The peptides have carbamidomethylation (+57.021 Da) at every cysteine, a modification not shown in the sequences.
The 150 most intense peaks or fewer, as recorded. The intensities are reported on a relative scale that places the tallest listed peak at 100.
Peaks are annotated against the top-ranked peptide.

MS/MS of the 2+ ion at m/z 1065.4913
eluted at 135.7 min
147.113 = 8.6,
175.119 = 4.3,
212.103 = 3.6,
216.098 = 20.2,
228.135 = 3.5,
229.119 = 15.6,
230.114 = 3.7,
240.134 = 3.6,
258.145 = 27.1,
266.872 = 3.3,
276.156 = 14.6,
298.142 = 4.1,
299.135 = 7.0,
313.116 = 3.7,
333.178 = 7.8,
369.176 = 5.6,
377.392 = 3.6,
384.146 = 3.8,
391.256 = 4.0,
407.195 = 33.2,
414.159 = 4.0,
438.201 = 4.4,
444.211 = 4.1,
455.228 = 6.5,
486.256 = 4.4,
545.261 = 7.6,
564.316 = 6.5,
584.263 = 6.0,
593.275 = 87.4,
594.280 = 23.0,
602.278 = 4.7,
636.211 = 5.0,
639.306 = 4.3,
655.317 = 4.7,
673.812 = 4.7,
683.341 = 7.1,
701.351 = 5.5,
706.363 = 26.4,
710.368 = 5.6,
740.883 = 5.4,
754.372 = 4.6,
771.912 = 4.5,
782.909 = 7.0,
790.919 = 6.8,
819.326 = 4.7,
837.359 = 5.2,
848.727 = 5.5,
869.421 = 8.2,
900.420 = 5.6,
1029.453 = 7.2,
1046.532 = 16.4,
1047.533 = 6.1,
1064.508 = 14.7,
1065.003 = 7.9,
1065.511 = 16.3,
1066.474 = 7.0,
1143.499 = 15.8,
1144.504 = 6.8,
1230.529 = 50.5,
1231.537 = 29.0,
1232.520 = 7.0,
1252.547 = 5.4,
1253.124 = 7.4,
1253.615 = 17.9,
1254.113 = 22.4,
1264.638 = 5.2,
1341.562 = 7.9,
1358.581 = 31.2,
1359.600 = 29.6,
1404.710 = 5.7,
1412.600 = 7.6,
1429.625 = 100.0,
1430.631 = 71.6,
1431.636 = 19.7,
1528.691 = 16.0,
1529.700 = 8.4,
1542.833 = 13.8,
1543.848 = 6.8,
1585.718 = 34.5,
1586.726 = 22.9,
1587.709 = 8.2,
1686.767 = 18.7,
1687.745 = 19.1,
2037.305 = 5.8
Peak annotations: 147.11 = y1, 276.16 = y2, 407.20 = y3, 593.28 = y4, 706.36 = y5, 869.42 = y6, 1029.45 = y7, 1143.50 = y8, 1230.53 = y9, 1358.58 = y10, 1429.63 = y11, 1528.69 = y12, 1585.72 = y13, 1686.77 = y14, 229.12 = b2, 444.21 = b4, 545.26 = b5, 602.28 = b6, 701.35 = b7, 258.15 = y2-H2O, 1341.56 = y10-NH3, 1412.60 = y11-NH3, 298.14 = b3-H2O, 584.26 = b6-H2O, 683.34 = b7-H2O, 754.37 = b8-H2O, 212.10 = internal QT-H2O, 216.10 = internal SQ, 228.14 = internal GVA, 230.11 = internal QT, 594.28 = y4 13C, 1144.50 = y8 13C, 1231.54 = y9 13C, 1430.63 = y11 13C, 1431.64 = y11 13C2, 1529.70 = y12 13C, 1586.73 = y13 13C
Likeliest peptide: LDSQTGVAQSNCYIWMEK (confidence 99%)
Molecular formula: C91H140N24O31S2; Calculated mass: 2128.9558 Da; Matched intensity: 68%; Backbone bonds with an ion: 15 of 17; Protein match: Zinc finger protein ubi-d4 (DPF2, Q92785); Protein positions: 42-59; Measured neutral mass: 2128.968 Da; Order taken from the database: L1-D2, S3-Q4

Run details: Species sampled: Homo sapiens. Experimental condition: material: peripheral blood mononuclear cell nuclear extract; treatment: none (nuclear proteome); extract: nuclear extract, FASP digest; method: label-free, SAX fractionation; fraction: SAX pH 5. Fragmentation: HCD.